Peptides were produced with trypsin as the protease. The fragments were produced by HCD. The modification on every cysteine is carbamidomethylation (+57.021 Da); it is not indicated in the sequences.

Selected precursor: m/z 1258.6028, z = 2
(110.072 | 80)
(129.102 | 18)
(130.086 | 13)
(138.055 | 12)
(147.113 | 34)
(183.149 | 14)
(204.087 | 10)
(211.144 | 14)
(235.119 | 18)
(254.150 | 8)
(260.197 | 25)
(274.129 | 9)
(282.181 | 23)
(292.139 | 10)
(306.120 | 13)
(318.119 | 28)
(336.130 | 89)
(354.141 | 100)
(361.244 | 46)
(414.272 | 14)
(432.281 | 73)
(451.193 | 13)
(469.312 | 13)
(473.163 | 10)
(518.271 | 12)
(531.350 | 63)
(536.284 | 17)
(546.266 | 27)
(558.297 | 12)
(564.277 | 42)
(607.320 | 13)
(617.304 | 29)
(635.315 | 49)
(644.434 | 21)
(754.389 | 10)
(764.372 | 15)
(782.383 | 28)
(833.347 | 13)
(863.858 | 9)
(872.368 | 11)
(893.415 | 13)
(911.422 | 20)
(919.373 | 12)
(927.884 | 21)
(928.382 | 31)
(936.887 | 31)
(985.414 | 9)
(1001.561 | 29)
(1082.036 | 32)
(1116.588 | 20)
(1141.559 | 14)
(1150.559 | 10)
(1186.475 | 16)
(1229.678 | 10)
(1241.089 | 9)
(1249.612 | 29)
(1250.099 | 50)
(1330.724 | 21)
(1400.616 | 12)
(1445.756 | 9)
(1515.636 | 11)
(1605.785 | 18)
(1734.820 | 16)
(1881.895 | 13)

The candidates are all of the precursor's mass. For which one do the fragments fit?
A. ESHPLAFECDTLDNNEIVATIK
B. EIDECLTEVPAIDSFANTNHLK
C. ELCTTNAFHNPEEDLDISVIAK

(A)
Matched fragment ions of the b and y series: 27 for A, 2 for B and 1 for C.

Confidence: near certain
Marked peaks: 354.141 is b3, 336.130 is b3-H2O, 110.072 is imm. H, 432.281 is y4, 531.350 is y5, 1250.099 is prec-NH3^2+, 635.315 is b6, 361.244 is y3, 564.277 is b5, 147.113 is y1, 1082.036 is y19^2+, 928.382 is b16-NH3^2+, 936.887 is b16^2+, 617.304 is b6-H2O, 1001.561 is y9, 782.383 is b7, 546.266 is b5-H2O, 260.197 is y2, 282.181 is PLA internal, 644.434 is y6, 927.884 is b16-H2O^2+, 1330.724 is y12, 1116.588 is y10, 911.422 is b8, 129.102 is y1-H2O, 235.119 is HP internal, 1605.785 is y14, 536.284 is a5, 1186.475 is b10, 1734.820 is y15, 764.372 is b7-H2O, 414.272 is y4-H2O, 183.149 is PL-CO internal, 211.144 is PL internal, 1141.559 is y20-H2O^2+, 451.193 is b4, 893.415 is b8-H2O, 1881.895 is y16, 607.320 is a6, 130.086 is y1-NH3, 1400.616 is b12, 872.368 is b15^2+, 1515.636 is b13, 1150.559 is y20^2+, 1229.678 is y11, 754.389 is a7, 473.163 is DNNE internal, 863.858 is b15-NH3^2+, 1445.756 is y13